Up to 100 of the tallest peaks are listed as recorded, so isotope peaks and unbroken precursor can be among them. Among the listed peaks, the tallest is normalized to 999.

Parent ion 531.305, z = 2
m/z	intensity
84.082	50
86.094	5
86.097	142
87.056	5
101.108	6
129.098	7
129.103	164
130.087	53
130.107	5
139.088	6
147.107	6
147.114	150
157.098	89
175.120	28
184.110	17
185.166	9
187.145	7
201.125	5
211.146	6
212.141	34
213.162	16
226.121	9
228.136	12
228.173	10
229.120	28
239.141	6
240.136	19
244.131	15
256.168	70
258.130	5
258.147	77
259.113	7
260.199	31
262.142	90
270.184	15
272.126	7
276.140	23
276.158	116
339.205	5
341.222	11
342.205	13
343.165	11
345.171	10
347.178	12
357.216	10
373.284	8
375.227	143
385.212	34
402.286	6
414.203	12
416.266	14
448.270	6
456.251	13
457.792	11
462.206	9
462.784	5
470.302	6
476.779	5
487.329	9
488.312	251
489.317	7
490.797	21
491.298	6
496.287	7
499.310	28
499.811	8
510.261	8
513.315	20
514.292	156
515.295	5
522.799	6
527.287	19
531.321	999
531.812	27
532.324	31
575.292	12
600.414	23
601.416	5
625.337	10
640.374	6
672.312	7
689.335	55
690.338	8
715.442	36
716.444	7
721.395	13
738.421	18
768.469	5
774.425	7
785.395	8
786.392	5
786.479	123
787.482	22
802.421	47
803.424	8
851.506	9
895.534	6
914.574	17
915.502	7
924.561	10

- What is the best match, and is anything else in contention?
  M[Oxidation]KADLNLIK
P(correct): 0.99
Alternatives: nothing close

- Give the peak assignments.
  y1 = 147.114 | y2 = 260.199 | y3 = 373.284 | y4 = 487.329 | y5 = 600.414 | y6 = 715.442 | y7 = 786.479 | y8 = 914.574 | y8^2 = 457.792 | b2 = 276.140 | b3 = 347.178 | b4 = 462.206 | b5 = 575.292 | b6 = 689.335 | b6^2 = 345.171 | b7 = 802.421 | b8 = 915.502 | y1-H2O = 129.103 | y1-NH3 = 130.087 | y4-NH3 = 470.302 | y7-H2O = 768.469 | b2-CH4SO = 212.141 | b2-H2O = 258.130 | b2-NH3 = 259.113 | b6-CH4SO = 625.337 | b6-NH3 = 672.312 | b7-CH4SO = 738.421 | b7-NH3 = 785.395 | b8-CH4SO = 851.506 | a7 = 774.425 | prec-CH4SO^2 = 499.310 | prec-NH3^2 = 522.799 | int LNL = 341.222 | int DLN = 343.165 | int ADLN = 414.203 | int DLNL = 456.251 | imm(K-NH3) = 84.082 | imm(L/I) = 86.097 | imm(N) = 87.056 | imm(K) = 101.108 | y1-H2O 13C = 130.107 | prec-CH4SO^2 13C = 499.811 | y5 13C = 601.416 | b6 13C = 690.338 | y6 13C = 716.444 | b7-NH3 13C = 786.392 | y7 13C = 787.482 | b7 13C = 803.424

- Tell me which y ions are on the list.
  y1, y2, y3, y4, y5, y6, y7 and y8.

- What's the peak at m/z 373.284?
  The ion y3 gives the peak at m/z 373.284; it corresponds to the last 3 residues (LIK), charge 1+.